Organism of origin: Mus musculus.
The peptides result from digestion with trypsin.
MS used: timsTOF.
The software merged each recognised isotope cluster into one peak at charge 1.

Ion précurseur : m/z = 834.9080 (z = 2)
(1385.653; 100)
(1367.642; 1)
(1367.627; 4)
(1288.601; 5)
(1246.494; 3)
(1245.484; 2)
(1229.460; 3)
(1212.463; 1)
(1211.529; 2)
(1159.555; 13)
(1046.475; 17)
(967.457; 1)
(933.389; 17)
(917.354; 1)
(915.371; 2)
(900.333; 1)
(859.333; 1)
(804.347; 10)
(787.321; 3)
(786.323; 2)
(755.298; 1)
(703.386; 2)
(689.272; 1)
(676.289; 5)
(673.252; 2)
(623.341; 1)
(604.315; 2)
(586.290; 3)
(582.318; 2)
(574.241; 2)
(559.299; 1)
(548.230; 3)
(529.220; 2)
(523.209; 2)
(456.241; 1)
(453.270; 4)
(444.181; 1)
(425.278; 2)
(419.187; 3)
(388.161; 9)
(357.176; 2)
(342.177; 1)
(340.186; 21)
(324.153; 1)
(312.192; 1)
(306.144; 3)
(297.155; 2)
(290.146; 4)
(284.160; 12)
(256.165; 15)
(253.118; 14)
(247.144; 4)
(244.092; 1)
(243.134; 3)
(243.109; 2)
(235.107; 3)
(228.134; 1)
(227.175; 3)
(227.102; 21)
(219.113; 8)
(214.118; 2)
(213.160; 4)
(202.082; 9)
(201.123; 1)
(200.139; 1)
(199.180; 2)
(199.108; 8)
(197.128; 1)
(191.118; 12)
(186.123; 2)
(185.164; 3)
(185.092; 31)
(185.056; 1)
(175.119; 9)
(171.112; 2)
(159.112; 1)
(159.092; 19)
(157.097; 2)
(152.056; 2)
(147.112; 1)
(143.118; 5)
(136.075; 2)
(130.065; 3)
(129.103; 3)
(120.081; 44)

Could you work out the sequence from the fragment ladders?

Taking the precursor at m/z 834.9080 with its charge of 2+, we get a neutral mass of 1667.801 Da.

y series from the C-terminal end, starting value H2O + H+ (19.018):
y1 175.119: +156.101 = R
y2 290.146: +115.027 = D
y3 419.187: +129.041 = E
y4 548.230: +129.043 = E
y5 676.289: +128.059 = Q
y6 804.347: +128.058 = Q
y7 933.389: +129.042 = E
y8 1046.475: +113.086 = L/I
y9 1159.555: +113.080 = L/I
y10 1288.601: +129.046 = E
y11 1385.653: +97.052 = P
From the final y ion to the whole peptide (MH+): 283.16 = a gap, not read here

b fragments, read from the N-terminus, starting with one proton (1.007):
b2 185.092: +184.085 = possibly P + S
b3 284.160: +99.068 = V
b ion 623.341: +339.181 = a gap, not read here

These singly charged ions give only part of the sequence: [184.085 Da]VPELLEQQEEDR. L is written for L/I.

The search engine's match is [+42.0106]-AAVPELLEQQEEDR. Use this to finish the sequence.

[+42.0106]-AA accounts for the 184.085 gap (calc. 184.085).
The whole peptide comes to 1667.800 Da, against 1667.801 measured.

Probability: 99%
Matched peaks:
143.118,AV-CO internal
157.097,a2
171.112,AV internal
175.119,y1
185.092,b2
197.128,VP internal
199.108,PE-CO internal
199.180,LL-CO internal
227.102,PE internal
227.175,LL internal
243.134,EL internal
256.165,a3
284.160,b3
290.146,y2
340.186,PEL internal
419.187,y3
453.270,PELL internal
548.230,y4
623.341,b6
676.289,y5
787.321,y6-NH3
804.347,y6
915.371,y7-H2O
933.389,y7
1046.475,y8
1159.555,y9
1288.601,y10
1367.642,y11-H2O
1385.653,y11